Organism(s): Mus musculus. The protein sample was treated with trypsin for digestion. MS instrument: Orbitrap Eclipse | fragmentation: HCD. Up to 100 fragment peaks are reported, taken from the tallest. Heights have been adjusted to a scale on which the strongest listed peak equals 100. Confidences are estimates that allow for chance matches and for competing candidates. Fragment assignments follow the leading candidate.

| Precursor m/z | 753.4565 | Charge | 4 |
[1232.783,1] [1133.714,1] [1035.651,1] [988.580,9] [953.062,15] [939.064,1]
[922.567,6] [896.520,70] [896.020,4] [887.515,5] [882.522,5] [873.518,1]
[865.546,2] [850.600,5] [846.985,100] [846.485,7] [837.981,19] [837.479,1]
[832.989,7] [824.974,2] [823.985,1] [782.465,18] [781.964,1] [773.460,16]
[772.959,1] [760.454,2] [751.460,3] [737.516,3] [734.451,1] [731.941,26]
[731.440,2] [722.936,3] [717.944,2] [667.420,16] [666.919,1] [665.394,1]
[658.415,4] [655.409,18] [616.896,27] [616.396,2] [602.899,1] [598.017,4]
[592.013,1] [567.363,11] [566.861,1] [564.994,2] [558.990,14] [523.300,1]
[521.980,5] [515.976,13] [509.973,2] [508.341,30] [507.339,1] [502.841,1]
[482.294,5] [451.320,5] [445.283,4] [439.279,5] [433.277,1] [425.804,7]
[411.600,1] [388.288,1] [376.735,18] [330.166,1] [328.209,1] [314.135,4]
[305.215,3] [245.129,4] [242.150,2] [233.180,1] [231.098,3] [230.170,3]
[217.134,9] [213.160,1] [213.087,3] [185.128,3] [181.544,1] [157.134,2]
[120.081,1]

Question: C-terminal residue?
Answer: K (lysine).

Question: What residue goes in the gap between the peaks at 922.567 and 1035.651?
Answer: Subtraction gives 113.084, which matches the residue mass of leucine or isoleucine (L/I) (113.084).

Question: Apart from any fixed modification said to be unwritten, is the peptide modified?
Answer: Yes. Present: a TMTpro tag on the N-terminus, a TMTpro tag on K1 and a TMTpro tag on K20.

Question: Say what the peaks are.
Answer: 451.320 (y1 +K[TMTpro]); 508.341 (y2 +G); 655.409 (y3 +F); 328.209 (y3++); 376.735 (y4++ +P); 865.546 (y5 +L); 433.277 (y5++); 922.567 (y6 +G); 1035.651 (y7 +L); 737.516 (b1 +[TMTpro]-K[TMTpro]); 850.600 (b2 +L); 425.804 (b2++); 502.841 (b4++ +PG); 1133.714 (b5 +E); 567.363 (b5++); 1232.783 (b6 +V); 616.896 (b6++); 667.420 (b7++ +T); 731.941 (b8++ +E); 782.465 (b9++ +T); 846.985 (b10++ +E); 896.520 (b11++ +V); 953.062 (b12++ +I); 988.580 (b13++ +A); 734.451 (y4-H2O); 658.415 (b7-H2O++); 722.936 (b8-H2O++); 773.460 (b9-H2O++); 837.981 (b10-H2O++); 887.515 (b11-H2O++); 157.134 (internal IA-CO); 185.128 (internal IA); 213.087 (internal TE-H2O); 213.160 (internal VI); 217.134 (internal PF-CO); 231.098 (internal TE); 242.150 (internal ALG); 245.129 (internal PF); 330.166 (internal EVT); 120.081 (immonium F); 305.215 (tag ion)

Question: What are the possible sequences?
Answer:
1. [TMTpro]-K[TMTpro]LPGEVTETEVIALGLPFGK[TMTpro] (almost certain)

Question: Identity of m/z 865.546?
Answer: m/z 865.546 is identified as y5, representing the last 5 residues (LPFGK), charge 1+.

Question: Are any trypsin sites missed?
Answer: 1, on the C-terminal side of K1.

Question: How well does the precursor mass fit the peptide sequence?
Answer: That is an error of +1.1 ppm, since the calculated m/z is 753.4557.

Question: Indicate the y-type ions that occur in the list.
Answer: y1, y2, y3, y4, y5, y6 and y7.